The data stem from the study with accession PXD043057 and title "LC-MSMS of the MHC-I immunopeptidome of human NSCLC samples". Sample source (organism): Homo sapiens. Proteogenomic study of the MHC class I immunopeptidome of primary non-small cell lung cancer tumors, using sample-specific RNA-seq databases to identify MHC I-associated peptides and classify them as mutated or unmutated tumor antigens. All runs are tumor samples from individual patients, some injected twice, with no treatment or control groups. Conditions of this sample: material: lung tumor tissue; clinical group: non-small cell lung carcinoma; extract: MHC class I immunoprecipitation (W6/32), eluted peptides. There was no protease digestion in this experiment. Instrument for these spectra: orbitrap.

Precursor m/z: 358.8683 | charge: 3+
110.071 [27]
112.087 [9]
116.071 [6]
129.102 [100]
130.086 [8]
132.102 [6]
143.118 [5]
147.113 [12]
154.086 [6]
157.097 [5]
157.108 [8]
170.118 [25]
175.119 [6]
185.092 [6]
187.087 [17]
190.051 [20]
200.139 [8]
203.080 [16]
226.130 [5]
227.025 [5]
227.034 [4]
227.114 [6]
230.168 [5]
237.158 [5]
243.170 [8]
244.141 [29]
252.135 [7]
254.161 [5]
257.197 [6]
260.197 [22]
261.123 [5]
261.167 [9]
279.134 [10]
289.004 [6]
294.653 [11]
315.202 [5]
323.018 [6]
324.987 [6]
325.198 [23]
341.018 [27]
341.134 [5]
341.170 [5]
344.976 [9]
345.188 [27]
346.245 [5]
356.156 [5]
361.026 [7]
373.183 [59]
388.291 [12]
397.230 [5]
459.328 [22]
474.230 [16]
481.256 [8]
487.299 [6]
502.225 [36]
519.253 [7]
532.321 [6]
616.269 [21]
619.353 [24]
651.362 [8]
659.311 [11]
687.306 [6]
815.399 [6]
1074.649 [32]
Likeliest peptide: RSEENAKKL
Confidence in the match: secure
Could also be: none close
Elemental formula: C44H79N15O16
Calculated monoisotopic mass: 1073.5829 Da
Intensity explained: 36%
Bonds covered: 7 of 8
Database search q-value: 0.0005
Species: Homo sapiens
Observed mass: 1073.583 Da
Labelled peaks: 373.183 = b3; 502.225 = b4; 244.141 = b2; 345.188 = a3; 260.197 = y2; 459.328 = y4; 616.269 = b5; 474.230 = a4; 388.291 = y3; 659.311 = a6; 112.087 = imm(R-NH3); 243.170 = y2-NH3; 687.306 = b6; 227.114 = b2-NH3; 132.102 = y1; 815.399 = b7; 230.168 = y4(2+); 356.156 = b3-NH3; 226.130 = b2-H2O